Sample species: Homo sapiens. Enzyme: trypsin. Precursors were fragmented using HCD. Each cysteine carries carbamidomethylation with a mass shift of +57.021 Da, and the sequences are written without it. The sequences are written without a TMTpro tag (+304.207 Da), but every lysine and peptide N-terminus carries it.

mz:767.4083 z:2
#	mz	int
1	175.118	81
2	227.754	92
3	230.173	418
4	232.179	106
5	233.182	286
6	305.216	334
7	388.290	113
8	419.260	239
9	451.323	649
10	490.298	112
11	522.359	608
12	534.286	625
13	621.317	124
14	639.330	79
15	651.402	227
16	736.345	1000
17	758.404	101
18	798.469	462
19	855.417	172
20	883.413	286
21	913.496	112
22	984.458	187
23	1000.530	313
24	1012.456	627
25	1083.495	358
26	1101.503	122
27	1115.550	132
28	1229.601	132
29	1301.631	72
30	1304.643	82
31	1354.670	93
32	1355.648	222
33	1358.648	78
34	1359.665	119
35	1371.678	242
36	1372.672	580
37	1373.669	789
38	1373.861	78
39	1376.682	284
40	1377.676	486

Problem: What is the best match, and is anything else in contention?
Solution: NDSDFEAK, probability 0.99

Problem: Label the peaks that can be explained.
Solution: 736.345 is b(4), 451.323 is y(1), 1012.456 is b(6), 534.286 is b(2), 522.359 is y(2), 798.469 is y(4), 1083.495 is b(7), 305.216 is cleaved tag, 1000.530 is y(6), 883.413 is b(5), 419.260 is b(1), 651.402 is y(3), 984.458 is a(6), 855.417 is a(5), 1115.550 is y(7), 621.317 is b(3), 913.496 is y(5), 758.404 is precursor-H2O²⁺

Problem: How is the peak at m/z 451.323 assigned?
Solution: What appears at m/z 451.323 is y(1), namely the last residue (K), charge 1+.

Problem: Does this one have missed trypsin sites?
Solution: Zero.

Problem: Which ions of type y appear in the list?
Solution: y1, y2, y3, y4, y5, y6 and y7.

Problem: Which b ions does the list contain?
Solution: b1, b2, b3, b4, b5, b6 and b7.